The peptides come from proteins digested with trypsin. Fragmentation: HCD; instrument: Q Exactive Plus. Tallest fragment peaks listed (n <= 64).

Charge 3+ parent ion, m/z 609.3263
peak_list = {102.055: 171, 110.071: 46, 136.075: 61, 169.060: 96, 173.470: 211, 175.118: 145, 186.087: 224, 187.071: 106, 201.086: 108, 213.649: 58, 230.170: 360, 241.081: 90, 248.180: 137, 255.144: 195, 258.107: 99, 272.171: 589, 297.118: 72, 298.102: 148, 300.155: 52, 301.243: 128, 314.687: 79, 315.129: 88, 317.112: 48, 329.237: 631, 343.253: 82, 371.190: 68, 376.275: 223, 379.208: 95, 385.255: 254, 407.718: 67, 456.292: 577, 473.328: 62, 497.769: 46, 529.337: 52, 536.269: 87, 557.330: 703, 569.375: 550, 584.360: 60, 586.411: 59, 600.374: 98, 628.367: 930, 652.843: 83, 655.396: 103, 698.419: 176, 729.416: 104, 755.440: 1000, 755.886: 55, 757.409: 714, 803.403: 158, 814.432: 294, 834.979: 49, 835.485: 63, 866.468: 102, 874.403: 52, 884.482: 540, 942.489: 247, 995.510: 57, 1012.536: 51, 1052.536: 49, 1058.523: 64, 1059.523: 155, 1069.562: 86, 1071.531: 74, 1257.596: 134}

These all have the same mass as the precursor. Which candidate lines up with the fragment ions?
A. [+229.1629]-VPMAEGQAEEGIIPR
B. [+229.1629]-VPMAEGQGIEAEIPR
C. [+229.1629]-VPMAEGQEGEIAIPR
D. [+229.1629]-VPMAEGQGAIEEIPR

Choice C, [+229.1629]-VPMAEGQEGEIAIPR. The b and y ion matches total 12 for A, 12 for B, 18 for C and 12 for D.

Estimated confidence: 99%
Assigned peaks:
ion	m/z
y1	175.118
y2	272.171
y3	385.255
y4	456.292
y5	569.375
y6	698.419
y7	755.440
y8	884.482
y9	1012.536
y10	1069.562
b1	329.237
b3	557.330
b4	628.367
b5	757.409
b6	814.432
b7	942.489
b8	1071.531
b10	1257.596
y2-NH3	255.144
y8-H2O	866.468
y9-NH3	995.510
y9-H2O^2	497.769
y10-NH3	1052.536
a1	301.243
a3	529.337
a4	600.374
a5	729.416
int EG-H2O	169.060
int GQ	186.087
int EG	187.071
int AE	201.086
int QE	258.107
int EGQ-H2O	297.118
int GEI	300.155
int EGQ	315.129
int GEIA	371.190
imm E	102.055
tag ion	230.170